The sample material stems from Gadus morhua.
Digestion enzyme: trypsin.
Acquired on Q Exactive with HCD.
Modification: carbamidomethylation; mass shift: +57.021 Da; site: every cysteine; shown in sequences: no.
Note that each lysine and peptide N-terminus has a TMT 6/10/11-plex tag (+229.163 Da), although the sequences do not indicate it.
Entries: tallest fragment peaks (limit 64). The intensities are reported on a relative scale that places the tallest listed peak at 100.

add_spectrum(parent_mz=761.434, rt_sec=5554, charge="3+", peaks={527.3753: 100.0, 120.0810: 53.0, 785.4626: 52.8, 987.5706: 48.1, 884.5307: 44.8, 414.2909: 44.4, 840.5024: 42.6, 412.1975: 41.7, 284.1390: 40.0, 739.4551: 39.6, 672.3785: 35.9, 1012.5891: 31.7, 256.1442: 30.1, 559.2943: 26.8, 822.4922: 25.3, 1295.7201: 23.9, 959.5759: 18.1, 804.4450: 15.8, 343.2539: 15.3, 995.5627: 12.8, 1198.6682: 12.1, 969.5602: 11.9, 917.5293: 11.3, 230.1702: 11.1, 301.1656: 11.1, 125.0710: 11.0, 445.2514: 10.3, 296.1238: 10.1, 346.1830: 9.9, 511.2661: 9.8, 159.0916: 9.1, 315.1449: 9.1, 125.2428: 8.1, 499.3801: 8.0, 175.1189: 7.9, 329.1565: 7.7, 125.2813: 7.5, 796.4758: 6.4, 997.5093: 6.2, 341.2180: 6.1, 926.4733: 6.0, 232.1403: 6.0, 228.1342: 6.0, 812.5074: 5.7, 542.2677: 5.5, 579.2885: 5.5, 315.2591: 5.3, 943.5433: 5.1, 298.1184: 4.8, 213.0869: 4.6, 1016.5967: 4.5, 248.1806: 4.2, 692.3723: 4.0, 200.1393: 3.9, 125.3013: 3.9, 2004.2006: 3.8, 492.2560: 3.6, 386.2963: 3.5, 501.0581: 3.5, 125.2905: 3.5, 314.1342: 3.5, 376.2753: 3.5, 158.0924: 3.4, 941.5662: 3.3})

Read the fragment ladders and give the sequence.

The precursor, m/z 761.434 with charge state 3+, has neutral mass 2281.280 Da.

y ladder, read from the C-terminal end, beginning with water plus a proton (19.018):
y1 175.1189: +156.1011 = R
y2 232.1403: +57.0214 = G
y3 346.1830: +114.0427 = N
y4 445.2514: +99.0684 = V
y5 559.2943: +114.0429 = N
y6 672.3785: +113.0842 = L/I
y7 785.4626: +113.0841 = L/I
y8 884.5307: +99.0681 = V
y9 1012.5891: +128.0584 = Q
y10 1198.6682: +186.0791 = W
y11 1295.7201: +97.0519 = P
Remainder from the last y ion to MH+: 986.57 = a gap, left open

b ladder as read from the N-terminus, with a proton (1.007) as the base:
b1 343.2539: +342.2466 = L/I with the terminal +229.16
b2 414.2909: +71.0370 = A
b3 527.3753: +113.0844 = L/I
b5 739.4551: +212.0798 = maybe D + P; order not shown
b6 840.5024: +101.0473 = T
b7 987.5706: +147.0682 = F

Result: LAL(212.0798 Da)TFPWQVLLNVNGR, incomplete where a mass is shown. L stands for leucine or isoleucine, which have the same mass.

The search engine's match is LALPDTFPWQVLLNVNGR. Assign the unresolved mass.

PD weighs 212.080, for the gap of 212.0798.
Its calculated mass is 2281.279 Da, and the precursor gives 2281.280.

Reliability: 99%
Peak assignments:
mz,ion
175.1189,y1
232.1403,y2
346.1830,y3
445.2514,y4
559.2943,y5
672.3785,y6
785.4626,y7
884.5307,y8
1012.5891,y9
1198.6682,y10
1295.7201,y11
343.2539,b1
414.2909,b2
527.3753,b3
739.4551,b5
840.5024,b6
987.5706,b7
158.0924,y1-NH3
329.1565,y3-NH3
542.2677,y5-NH3
995.5627,y9-NH3
822.4922,b6-H2O
969.5602,b7-H2O
315.2591,a1
386.2963,a2
499.3801,a3
812.5074,a6
959.5759,a7
200.1393,int(QV-CO)
213.0869,int(PD)
228.1342,int(QV)
256.1442,int(PW-CO)
284.1390,int(PW)
296.1238,int(PDT-H2O)
314.1342,int(PDT)
315.1449,int(WQ)
341.2180,int(QVL)
412.1975,int(PWQ)
511.2661,int(PWQV)
120.0810,imm F
159.0916,imm W
230.1702,tag ion